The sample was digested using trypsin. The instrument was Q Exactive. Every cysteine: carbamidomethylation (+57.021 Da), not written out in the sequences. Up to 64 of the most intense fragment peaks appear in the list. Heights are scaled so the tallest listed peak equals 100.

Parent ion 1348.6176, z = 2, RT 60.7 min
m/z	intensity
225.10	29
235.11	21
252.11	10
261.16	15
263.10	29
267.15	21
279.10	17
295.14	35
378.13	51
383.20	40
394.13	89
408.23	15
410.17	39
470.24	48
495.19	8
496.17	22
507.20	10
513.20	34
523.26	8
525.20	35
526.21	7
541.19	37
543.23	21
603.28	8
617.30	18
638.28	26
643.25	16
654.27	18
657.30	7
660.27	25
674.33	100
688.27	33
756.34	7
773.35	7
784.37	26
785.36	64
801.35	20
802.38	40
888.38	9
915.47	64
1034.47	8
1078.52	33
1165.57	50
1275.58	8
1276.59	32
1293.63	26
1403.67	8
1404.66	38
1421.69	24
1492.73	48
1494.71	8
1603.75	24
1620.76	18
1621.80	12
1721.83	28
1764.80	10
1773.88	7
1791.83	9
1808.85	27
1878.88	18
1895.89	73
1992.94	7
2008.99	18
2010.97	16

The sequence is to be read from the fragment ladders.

The precursor m/z of 1348.6176 at charge 2+ translates to a neutral mass of 2695.221 Da.

Reading from the C-terminal end, the y series starts at water plus a proton (19.018):
y? 383.20: +364.18 = an unread stretch
y? 470.24: +87.04 = S
y? 617.30: +147.06 = F
y? 674.33: +57.03 = G
y? 802.38: +128.05 = Q
y? 915.47: +113.09 = L/I
y? 1078.52: +163.05 = Y
y? 1165.57: +87.05 = S
y? 1293.63: +128.06 = Q
y? 1421.69: +128.06 = Q
y? 1492.73: +71.04 = A
y? 1721.83: +229.10 = a gap that could be Q + T
y? 1808.85: +87.02 = S
y? 1895.89: +87.04 = S
y? 2008.99: +113.10 = L/I
From the last y ion to the whole peptide (MH+): 687.24 = an unread stretch

b series, N-terminal end first, starting from the mass of a proton (1.007):
b2 279.10: +278.09 = a gap that could be D + Y, or F + M, or M + M(+15.99)
b3 394.13: +115.03 = D
b4 541.19: +147.06 = F
b5 688.27: +147.08 = F
b6 801.35: +113.08 = L/I
b7 888.38: +87.03 = S

Reading, N- to C-terminus: <gap 278.09>DFFLSS<gap 229.10>AQQSYLQGFS<gap 364.18> (unresolved stretches are given as masses). Each L may be isoleucine.

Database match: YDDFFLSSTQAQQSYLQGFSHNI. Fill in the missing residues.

Gap 278.09 -> YD (278.090)
Gap 229.10 -> TQ (229.106)
Gap 364.18 -> HNI (364.186)
Calculated mass 2695.219 Da; observed 2695.221 Da.

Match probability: 99%
What each peak is: 225.10 int SH, 235.11 int FS, 252.11 int HN, 261.16 int FL, 263.10 int DF, 267.15 int FF-CO, 279.10 b2, 295.14 int FF, 378.13 int DDF, 383.20 y3, 394.13 b3, 408.23 int FFL, 410.17 int DFF, 470.24 y4, 513.20 a4, 523.26 int DFFL, 525.20 int DDFF, 541.19 b4, 617.30 y5, 657.30 y6-NH3, 660.27 a5, 674.33 y6, 688.27 b5, 773.35 a6, 784.37 y7-H2O, 785.36 y7-NH3, 801.35 b6, 802.38 y7, 888.38 b7, 915.47 y8, 1078.52 y9, 1165.57 y10, 1276.59 y11-NH3, 1293.63 y11, 1403.67 y12-H2O, 1404.66 y12-NH3, 1421.69 y12, 1492.73 y13, 1603.75 y14-NH3, 1620.76 y14, 1721.83 y15, 1791.83 y16-NH3, 1808.85 y16, 1878.88 y17-NH3, 1895.89 y17, 2008.99 y18